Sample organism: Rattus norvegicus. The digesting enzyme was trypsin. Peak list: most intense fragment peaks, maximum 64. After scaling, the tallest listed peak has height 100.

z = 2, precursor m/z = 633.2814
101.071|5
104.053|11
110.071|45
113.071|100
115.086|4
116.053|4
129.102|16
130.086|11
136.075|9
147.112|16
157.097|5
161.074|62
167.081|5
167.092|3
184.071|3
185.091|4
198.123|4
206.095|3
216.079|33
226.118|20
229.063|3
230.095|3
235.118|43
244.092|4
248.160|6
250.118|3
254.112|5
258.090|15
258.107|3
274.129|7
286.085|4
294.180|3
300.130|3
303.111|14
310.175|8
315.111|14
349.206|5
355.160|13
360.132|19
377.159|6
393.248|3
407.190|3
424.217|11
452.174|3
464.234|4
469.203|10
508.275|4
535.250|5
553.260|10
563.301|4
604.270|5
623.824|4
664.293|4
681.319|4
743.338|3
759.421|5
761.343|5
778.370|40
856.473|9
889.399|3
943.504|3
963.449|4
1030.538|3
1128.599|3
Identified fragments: 147.11 is y1, 310.18 is y2, 424.22 is y3, 553.26 is y4, 681.32 is y5, 778.37 is y6, 963.45 is y8, 303.11 is b2, 360.13 is b3, 129.10 is y1-H2O, 130.09 is y1-NH3, 407.19 is y3-NH3, 535.25 is y4-H2O, 664.29 is y5-NH3, 761.34 is y6-NH3, 889.40 is y7-NH3, 286.09 is b2-NH3, 161.07 is a1, 300.13 is internal NGQ, 355.16 is internal PQE, 469.20 is internal PQEN, 101.07 is immonium Q, 104.05 is immonium M, 136.08 is immonium Y
Candidate peptides:
1. (+57.02)-MNGQPQENYK (0.70)
Precursor neutral mass: 1264.548 Da